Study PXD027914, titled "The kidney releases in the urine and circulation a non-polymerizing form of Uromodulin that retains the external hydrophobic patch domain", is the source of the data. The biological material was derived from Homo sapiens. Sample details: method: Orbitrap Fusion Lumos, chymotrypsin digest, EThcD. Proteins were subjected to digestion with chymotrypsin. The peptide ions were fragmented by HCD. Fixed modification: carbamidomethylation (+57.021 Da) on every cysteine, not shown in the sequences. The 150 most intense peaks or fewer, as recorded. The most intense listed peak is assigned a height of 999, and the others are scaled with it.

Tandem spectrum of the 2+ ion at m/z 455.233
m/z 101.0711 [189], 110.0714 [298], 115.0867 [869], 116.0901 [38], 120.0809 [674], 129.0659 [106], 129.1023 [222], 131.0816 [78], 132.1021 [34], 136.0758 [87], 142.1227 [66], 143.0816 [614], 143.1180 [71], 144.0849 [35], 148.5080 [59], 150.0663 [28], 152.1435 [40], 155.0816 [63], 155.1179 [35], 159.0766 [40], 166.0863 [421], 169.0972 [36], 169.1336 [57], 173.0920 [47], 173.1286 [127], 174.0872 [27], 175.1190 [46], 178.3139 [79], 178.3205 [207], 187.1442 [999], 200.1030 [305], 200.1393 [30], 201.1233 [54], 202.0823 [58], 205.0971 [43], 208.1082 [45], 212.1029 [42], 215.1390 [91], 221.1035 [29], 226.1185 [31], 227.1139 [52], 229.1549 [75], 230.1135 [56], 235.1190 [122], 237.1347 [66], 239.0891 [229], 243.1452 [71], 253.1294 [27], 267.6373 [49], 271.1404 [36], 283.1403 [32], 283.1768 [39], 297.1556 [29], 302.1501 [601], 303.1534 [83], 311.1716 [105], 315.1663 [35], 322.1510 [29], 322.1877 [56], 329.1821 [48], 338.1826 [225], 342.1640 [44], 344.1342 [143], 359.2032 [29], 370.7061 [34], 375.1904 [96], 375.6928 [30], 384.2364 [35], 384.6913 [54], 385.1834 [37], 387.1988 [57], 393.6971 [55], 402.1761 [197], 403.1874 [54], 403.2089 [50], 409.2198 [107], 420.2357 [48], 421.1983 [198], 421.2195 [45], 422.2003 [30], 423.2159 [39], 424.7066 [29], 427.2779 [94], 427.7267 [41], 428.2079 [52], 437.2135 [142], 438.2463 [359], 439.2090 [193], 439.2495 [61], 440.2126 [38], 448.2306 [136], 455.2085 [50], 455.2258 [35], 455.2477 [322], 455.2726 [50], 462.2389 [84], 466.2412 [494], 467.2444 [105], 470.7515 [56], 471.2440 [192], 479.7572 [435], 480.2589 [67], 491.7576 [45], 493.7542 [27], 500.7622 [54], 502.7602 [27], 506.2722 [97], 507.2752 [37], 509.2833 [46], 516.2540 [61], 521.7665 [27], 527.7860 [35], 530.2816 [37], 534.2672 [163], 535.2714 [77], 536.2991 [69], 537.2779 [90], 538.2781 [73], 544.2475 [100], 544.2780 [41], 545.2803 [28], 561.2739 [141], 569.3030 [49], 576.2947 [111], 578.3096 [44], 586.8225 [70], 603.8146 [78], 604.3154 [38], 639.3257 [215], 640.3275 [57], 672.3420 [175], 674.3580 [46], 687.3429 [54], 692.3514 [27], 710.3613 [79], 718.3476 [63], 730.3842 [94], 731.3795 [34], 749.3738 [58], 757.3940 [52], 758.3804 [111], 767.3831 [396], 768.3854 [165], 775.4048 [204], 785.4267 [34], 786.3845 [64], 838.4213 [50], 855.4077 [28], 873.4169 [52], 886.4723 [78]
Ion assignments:
- y1+ +W, 205.0971
- y2+ +P, 302.1501
- y3+ +H, 439.2090
- y5+ +TV, 639.3257
- y6+ +A, 710.3613
- y7+ +G, 767.3831
- y8+ +A, 838.4213
- b2+ +AA, 143.0816
- b3+ +G, 200.1030
- b4+ +A, 271.1404
- y3-H2O+, 421.1983
- y6-H2O+, 692.3514
- y7-H2O+, 749.3738
- y7-H2O++, 375.1904
- b4-H2O+, 253.1294
- a2+, 115.0867
- a4+, 243.1452
- int. GAT-H2O, 212.1029
- int. GAT, 230.1135
- int. GATV, 329.1821
- int. TVH, 338.1826
- int. ATVH, 409.2198
- immonium H, 110.0714
- a2+ 13C, 116.0901
- b2+ 13C, 144.0849
- y2+ 13C, 303.1534
- y7-H2O++ 13C, 375.6928
- y3-H2O+ 13C, 422.2003
- y3+ 13C, 440.2126
- y5+ 13C, 640.3275
- y7+ 13C, 768.3854
Peptide call: AAGATVHPW - 0.99
Explained intensity: 31%
Protein's organism: Homo sapiens
Cleavage: one end was not made by the enzyme